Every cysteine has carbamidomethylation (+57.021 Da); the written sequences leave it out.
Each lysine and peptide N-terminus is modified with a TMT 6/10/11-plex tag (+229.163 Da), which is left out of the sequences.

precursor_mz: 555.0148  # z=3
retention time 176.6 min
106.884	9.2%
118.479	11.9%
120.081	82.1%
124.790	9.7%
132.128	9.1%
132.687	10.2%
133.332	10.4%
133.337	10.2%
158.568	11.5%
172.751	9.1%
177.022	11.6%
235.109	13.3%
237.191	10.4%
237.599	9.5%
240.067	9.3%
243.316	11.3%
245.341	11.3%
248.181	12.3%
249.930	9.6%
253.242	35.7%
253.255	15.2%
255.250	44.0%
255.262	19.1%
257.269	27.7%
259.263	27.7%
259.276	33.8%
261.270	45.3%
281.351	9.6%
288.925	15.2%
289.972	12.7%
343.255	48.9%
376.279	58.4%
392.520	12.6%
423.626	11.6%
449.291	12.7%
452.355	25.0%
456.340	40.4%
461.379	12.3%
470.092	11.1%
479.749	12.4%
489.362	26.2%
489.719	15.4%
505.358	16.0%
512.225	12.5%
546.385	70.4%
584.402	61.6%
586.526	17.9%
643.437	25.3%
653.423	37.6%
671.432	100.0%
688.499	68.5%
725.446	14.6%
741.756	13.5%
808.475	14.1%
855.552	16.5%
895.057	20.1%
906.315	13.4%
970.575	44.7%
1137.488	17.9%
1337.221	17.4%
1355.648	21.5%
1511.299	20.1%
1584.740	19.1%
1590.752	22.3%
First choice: LIQSLADFGIK
Confidence: 99%
Other contenders: none
Modifications: only the fixed ones
Molecular formula: C72[13C]8H133N15[15N]2O20
Theoretical neutral mass: 1662.0122 Da
Share of listed intensity explained: 41%
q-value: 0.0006
Source protein: Acetyl-CoA hydrolase (MGAL_10B032800, A0A8B6EXG2)
Residues: 835-845
Taxon: Mytilus galloprovincialis
Observed mass: 1662.023 Da
Residues the ladder does not order: L5-A6
Matched peaks: 671.432 b4, 120.081 imm. F, 546.385 y3, 584.402 b3, 376.279 y1, 343.255 b1, 970.575 b7, 456.340 b2, 653.423 b4-H2O, 489.362 y2, 643.437 a4, 855.552 b6, 808.475 y5

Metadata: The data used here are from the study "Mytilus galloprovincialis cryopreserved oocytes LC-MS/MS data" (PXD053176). The sample was obtained from Mytilus galloprovincialis. Sample conditions: material: oocytes; multiplexed conditions: seawater control, DMSO 1.5 M, ethylene glycol 1.5 M, each cryoprotectant with flash freezing or monitored slow freezing; fraction: 8. The peptides come from proteins digested with trypsin. Run on LTQ Orbitrap Elite.